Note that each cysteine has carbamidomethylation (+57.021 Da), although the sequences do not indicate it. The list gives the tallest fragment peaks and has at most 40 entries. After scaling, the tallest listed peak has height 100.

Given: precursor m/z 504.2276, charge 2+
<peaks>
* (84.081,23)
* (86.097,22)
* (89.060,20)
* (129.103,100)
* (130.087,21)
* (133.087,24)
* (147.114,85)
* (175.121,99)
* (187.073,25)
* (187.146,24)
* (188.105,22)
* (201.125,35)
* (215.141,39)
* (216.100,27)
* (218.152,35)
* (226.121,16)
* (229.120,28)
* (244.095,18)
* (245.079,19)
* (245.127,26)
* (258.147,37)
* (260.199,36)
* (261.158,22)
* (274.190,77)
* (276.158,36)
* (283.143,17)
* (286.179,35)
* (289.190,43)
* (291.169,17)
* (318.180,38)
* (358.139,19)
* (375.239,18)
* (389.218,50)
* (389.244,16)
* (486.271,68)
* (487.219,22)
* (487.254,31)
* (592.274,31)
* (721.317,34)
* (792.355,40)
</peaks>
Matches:
1. NTAESTNDR (99%)
PTMs: none | Calculated monoisotopic mass: 1006.4316 Da | Mass error: +9.0 ppm | Share of listed intensity explained: 18% | From protein: Endosomal protein P24B (EMP24, P32803) | Protein's organism: Saccharomyces cerevisiae | Measured neutral mass: 1006.441 Da | Residues whose order the peaks leave open: N1-T2, S5-D8
Assigned peaks:
175.121	y1
592.274	y5
721.317	y6
792.355	y7
216.100	b2
188.105	a2

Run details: Species of origin: Saccharomyces cerevisiae. Experimental condition: method: nano C18 LC, Orbitrap Fusion DDA, label-free. Digest: trypsin. Peptide fragmentation: HCD.